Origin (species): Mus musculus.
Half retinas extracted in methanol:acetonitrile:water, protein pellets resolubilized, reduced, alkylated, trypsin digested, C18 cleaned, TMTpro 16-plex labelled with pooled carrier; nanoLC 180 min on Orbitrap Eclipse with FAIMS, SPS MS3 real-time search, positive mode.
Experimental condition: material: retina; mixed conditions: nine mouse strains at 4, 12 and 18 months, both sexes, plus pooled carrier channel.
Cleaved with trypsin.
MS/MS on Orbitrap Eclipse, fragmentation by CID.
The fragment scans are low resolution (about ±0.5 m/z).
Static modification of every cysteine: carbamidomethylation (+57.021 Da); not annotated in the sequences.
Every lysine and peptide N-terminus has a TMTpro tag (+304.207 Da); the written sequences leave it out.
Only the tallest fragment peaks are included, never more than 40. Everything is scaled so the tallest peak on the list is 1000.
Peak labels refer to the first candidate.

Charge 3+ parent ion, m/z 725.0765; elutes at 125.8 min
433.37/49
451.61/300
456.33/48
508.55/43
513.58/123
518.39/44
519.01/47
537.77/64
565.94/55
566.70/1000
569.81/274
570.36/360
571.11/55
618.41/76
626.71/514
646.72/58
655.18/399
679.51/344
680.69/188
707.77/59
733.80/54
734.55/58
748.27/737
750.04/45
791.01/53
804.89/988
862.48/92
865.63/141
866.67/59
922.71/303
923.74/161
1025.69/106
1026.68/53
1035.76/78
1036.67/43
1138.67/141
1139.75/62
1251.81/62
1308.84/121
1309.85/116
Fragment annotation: [(451.61, "y1+"), (566.70, "y2+"), (679.51, "y3+"), (865.63, "y4+"), (922.71, "y5+"), (1035.76, "y6+"), (518.39, "y6++"), (1025.69, "b7+"), (513.58, "b7++"), (1138.67, "b8+"), (569.81, "b8++"), (1251.81, "b9+"), (626.71, "b9++"), (1308.84, "b10+"), (655.18, "b10++"), (748.27, "b11++"), (804.89, "b12++"), (565.94, "y7-H2O++"), (680.69, "y3+ 13C"), (866.67, "y4+ 13C"), (923.74, "y5+ 13C"), (1026.68, "b7+ 13C"), (1036.67, "y6+ 13C"), (1139.75, "b8+ 13C"), (1309.85, "b10+ 13C")]
Call: AGTVDYNIIGWLDK
Certainty: near certain, 99%
Theoretical neutral mass: 2172.2076 Da; Precursor mass error: +0.0 ppm; Bond coverage: 7 of 13; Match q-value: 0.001; Protein: Myosin-4 (Myh4, Q5SX39); Protein's organism: Mus musculus; Observed mass: 2172.208 Da; Order not shown by the fragments: A1-N7